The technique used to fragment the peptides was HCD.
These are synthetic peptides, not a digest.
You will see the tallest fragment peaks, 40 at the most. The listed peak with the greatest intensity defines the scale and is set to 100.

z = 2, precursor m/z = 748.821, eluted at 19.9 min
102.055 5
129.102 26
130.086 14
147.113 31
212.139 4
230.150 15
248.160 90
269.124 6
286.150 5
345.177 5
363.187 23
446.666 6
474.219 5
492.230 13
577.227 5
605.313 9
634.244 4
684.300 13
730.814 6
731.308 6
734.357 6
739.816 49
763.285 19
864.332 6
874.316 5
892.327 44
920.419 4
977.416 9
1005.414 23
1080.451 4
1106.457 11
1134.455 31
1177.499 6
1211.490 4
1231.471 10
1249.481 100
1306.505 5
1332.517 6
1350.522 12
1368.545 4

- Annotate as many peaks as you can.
  y1 +K = 147.113, y2 +T = 248.160, y3 +D = 363.187, y4 +E = 492.230, y5 +L = 605.313, y6 +E = 734.357, y8 +GE = 920.419, y9 +C[Carbamidomethyl] = 1080.451, y10 +M = 1211.490, y11^2 +R = 684.300, b2 +ER = 286.150, b4 +MC[Carbamidomethyl] = 577.227, b5 +G = 634.244, b6 +E = 763.285, b7 +E = 892.327, b7^2 = 446.666, b8 +L = 1005.414, b9 +E = 1134.455, b10 +D = 1249.481, b11 +T = 1350.522, y1-18 = 129.102, y1-17 = 130.086, y2-18 = 230.150, y3-18 = 345.177, y4-18 = 474.219, b2-17 = 269.124, b7-18 = 874.316, b10-18 = 1231.471, b11-18 = 1332.517, a1 = 102.055, a7 = 864.332, a8 = 977.416, a9 = 1106.457, parent-18^2 = 739.816

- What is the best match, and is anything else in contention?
  ERMC[Carbamidomethyl]GEELEDTK
Probability correct: 0.99
Could also be: -

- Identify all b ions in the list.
  b2, b4, b5, b6, b7, b8, b9, b10 and b11.

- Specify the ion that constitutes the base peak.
  Ion: b10. m/z: 1249.481. Corresponds to the first 10 residues (ERMCGEELED), charge 1+.

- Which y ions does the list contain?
  y1, y2, y3, y4, y5, y6, y8, y9, y10 and y11.

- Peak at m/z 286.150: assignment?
  The annotation at m/z 286.150 is b2, which stands for the first 2 residues (ER), charge 1+.